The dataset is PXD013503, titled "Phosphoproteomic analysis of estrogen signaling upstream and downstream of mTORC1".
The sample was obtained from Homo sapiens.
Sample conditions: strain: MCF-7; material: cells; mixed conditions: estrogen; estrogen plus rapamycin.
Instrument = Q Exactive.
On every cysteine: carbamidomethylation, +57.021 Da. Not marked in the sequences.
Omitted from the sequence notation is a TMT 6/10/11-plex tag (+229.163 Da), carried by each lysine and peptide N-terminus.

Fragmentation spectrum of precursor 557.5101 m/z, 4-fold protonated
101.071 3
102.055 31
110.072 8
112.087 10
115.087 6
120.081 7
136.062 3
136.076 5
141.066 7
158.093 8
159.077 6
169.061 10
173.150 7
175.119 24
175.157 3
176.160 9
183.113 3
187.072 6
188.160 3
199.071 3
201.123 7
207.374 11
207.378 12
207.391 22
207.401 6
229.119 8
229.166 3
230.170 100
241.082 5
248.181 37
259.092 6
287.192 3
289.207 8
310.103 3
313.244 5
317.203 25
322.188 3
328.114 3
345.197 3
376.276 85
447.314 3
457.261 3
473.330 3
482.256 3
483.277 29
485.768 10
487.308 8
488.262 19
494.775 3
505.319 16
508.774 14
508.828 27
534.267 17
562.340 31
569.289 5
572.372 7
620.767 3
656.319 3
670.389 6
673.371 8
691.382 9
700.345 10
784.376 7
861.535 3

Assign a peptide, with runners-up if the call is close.
DHSSQS[Phospho]EEEVVEGEK
Posterior probability: 95%
Also possible: nothing close

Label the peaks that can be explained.
101.07: Q immonium
102.06: E immonium
110.07: H immonium
230.17: whole tag
317.20: a1
345.20: b1
376.28: y1
482.26: b2
487.31: y2-H2O
505.32: y2
562.34: y3
569.29: b3
620.77: b9-H3PO4++
656.32: b4
673.37: y4-H2O
691.38: y4
784.38: b5